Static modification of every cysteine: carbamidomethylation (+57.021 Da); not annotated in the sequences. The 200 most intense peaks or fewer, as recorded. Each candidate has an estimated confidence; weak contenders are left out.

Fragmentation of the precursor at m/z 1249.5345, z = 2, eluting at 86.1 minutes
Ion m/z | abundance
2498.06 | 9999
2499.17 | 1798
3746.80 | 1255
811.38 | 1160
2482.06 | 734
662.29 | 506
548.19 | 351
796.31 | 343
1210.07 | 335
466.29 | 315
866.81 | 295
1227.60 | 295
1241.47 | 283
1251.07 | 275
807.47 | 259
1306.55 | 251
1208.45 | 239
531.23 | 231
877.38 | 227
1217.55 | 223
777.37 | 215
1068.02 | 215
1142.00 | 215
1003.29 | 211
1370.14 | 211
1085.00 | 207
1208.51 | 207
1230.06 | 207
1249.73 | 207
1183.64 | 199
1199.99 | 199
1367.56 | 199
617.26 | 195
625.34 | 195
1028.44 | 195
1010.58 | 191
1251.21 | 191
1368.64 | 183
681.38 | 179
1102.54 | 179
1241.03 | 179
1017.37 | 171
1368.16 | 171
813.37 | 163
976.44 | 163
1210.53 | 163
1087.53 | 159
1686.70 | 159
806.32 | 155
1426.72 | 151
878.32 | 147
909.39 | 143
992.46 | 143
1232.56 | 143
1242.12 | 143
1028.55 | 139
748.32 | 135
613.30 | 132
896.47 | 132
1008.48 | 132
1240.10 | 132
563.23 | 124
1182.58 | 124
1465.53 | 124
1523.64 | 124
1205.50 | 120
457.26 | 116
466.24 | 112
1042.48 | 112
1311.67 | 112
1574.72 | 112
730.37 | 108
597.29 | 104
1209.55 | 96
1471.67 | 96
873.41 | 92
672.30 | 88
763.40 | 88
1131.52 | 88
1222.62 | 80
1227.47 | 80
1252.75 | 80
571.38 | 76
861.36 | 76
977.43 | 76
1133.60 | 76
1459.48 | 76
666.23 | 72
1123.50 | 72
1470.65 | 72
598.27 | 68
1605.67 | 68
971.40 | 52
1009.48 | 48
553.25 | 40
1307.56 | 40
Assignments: 466.24: y3 +YQR; 811.38: y6 +PTM(ox); 971.40: y7 +C; 1028.44: y8 +G; 1199.99: y20 2+; 548.19: b5; 748.32: b7 +LS; 1008.48: b9 +FL; 1123.50: b10 +D; 1470.65: b13 +AFE; 597.29: b6-CH4SO; 877.38: b8-H2O; 1217.55: precursor-CH4SO 2+; 1241.03: precursor-NH3 2+; 2498.06: precursor; 1009.48: b9 iso1
Putative IDs: {"VDDAM(ox)LSFLDAFEGCPTM(ox)YQR": "fairly confident"}
Elemental formula: C107H160N26O37S3; Precursor mass error: -2.2 ppm; Share of listed intensity explained: 45%; Backbone bonds with an ion: 9 of 20; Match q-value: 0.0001; Source protein: Gamma-glutamylaminecyclotransferase (GGACT, A0A674DMW8); Measured neutral mass: 2497.054 Da; Stretches of unproven order: D2-M5, L6-S7, F8-L9, A11-E13, P16-M18, Y19-R21

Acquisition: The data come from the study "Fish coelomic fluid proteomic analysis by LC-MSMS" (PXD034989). Proteolysis was carried out with trypsin. For these measurements the instrument was timsTOF Pro.